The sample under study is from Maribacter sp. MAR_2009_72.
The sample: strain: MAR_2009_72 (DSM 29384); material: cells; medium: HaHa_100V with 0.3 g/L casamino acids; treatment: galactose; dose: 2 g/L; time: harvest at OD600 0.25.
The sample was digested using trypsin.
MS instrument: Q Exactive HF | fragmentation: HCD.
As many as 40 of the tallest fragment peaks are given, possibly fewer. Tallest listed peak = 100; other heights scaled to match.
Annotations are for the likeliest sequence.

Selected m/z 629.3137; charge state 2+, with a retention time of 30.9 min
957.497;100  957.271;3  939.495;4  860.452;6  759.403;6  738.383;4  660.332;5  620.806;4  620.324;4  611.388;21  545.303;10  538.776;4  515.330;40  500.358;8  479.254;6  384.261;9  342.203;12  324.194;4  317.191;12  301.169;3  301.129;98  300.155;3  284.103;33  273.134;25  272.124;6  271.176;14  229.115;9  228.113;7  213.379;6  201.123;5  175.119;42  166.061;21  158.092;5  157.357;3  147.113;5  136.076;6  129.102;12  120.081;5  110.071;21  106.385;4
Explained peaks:
957.497	y9
301.129	b2
175.119	y1
273.134	a2
110.071	imm H
317.191	y3
545.303	y5
479.254	y9++
136.076	imm Y
860.452	y8
759.403	y7
660.332	y6
158.092	y1-NH3
201.123	int TV
939.495	y9-H2O
538.776	y10-H2O++
620.806	precursor-NH3++
300.155	int IDA
Proposed peptide: YHPTVDIDAAR, 99%
Modifications: none
Molecular formula: C55H84N16O18
Error: -1.7 ppm
Explained intensity: 61%
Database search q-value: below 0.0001